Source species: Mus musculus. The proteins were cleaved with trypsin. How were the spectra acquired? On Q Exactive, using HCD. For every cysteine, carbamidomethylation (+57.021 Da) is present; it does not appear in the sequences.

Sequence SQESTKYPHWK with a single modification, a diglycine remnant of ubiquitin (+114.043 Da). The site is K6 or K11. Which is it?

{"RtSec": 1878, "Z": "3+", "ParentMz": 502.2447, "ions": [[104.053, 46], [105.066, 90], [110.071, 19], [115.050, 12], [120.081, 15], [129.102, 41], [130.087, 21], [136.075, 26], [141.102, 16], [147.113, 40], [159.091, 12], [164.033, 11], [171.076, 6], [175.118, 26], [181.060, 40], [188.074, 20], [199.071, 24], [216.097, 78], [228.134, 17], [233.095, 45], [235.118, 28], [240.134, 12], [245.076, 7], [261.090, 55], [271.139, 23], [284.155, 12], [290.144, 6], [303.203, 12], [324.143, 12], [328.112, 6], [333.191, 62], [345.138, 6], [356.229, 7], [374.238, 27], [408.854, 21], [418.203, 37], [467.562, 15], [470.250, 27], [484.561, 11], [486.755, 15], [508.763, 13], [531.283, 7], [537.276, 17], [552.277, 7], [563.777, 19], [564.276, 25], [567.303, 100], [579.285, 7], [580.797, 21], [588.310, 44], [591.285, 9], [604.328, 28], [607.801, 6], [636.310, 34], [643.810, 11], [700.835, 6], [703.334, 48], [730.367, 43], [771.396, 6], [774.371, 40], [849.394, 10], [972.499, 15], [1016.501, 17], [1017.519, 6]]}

Compatible with y2 at 333.191, y4 at 567.303 and y5 at 730.367: K6. Not compatible: K11. The site is K6, that is, SQESTK(gg)YPHWK.

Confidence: almost certain, 99%
Peak annotations: 110.071 imm(H), 129.102 y1-18, 130.087 y1-17, 136.075 imm(Y), 147.113 y1, 159.091 imm(W), 199.071 b2-17, 216.097 b2, 284.155 y4^2, 328.112 b3-17, 333.191 y2, 345.138 b3, 470.250 y3, 486.755 y6^2, 537.276 y7^2, 567.303 y4, 580.797 y8^2, 636.310 y9-18^2, 700.835 y10-17^2, 730.367 y5, 972.499 y6